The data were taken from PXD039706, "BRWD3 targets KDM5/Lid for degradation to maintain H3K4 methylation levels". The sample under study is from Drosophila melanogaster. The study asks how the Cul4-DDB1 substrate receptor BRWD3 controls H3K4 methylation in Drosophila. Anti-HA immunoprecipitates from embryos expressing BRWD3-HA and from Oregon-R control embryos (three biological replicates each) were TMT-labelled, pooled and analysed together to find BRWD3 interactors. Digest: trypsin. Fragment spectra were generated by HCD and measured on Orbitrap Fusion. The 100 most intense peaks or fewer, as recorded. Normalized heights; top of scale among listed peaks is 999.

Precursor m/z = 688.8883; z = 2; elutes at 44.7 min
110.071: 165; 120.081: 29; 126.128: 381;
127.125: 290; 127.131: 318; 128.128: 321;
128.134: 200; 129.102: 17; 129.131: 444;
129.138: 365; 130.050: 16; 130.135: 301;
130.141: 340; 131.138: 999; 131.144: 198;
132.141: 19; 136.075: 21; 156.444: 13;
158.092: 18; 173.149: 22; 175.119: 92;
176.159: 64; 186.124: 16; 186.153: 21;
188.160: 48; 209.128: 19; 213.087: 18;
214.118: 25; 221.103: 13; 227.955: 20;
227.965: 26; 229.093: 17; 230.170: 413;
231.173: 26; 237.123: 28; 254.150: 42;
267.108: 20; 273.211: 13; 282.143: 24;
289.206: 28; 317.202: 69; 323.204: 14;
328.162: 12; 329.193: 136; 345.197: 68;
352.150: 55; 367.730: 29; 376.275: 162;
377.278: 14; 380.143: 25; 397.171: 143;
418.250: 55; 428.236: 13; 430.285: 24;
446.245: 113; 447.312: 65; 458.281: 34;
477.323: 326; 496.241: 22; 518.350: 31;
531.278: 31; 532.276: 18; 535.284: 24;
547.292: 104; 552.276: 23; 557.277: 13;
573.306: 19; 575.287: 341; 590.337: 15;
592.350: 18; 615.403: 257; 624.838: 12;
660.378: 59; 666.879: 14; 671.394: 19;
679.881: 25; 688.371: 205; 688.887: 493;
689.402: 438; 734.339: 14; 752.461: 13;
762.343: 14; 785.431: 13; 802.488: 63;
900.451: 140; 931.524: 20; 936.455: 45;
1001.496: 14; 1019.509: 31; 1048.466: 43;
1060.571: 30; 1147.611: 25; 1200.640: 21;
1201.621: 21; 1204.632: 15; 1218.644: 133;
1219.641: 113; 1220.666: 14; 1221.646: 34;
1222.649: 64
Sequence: [+229.1629]-SEELPDTK[+229.1629], probability 99%
PTMs: a TMT 6/10/11-plex tag on the N-terminus and a TMT 6/10/11-plex tag on K8; Calculated mass: 1375.7601 Da; Precursor error: +1.4 ppm; Bond coverage: 6 of 7; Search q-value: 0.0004; From protein: Poly [ADP-ribose] polymerase (Parp, P35875); Position in protein: 201-208; Taxon: Drosophila melanogaster
Annotation: tag reporter at 126.13, tag reporter at 127.13, tag reporter at 127.13, tag reporter at 128.13, tag reporter at 128.13, tag reporter at 129.13, tag reporter at 129.14, tag reporter at 130.14, tag reporter at 130.14, tag reporter at 131.14, tag reporter at 131.14, tag reporter isotope at 132.14, cleaved tag at 230.17, cleaved tag isotope at 231.17, a1 at 289.21, b1 at 317.20, y1 at 376.28, y1 isotope at 377.28, a2 at 418.25, b2-H2O at 428.24, b2 at 446.25, y2 at 477.32, a3 at 547.29, b3-H2O at 557.28, b3 at 575.29, y3 at 592.35, y4-H2O at 671.39, precursor-H2O^2+ at 679.88, precursor^2+ at 688.89, y5 at 802.49, b6 at 900.45, y6 at 931.52, b7 at 1001.50, y7 at 1060.57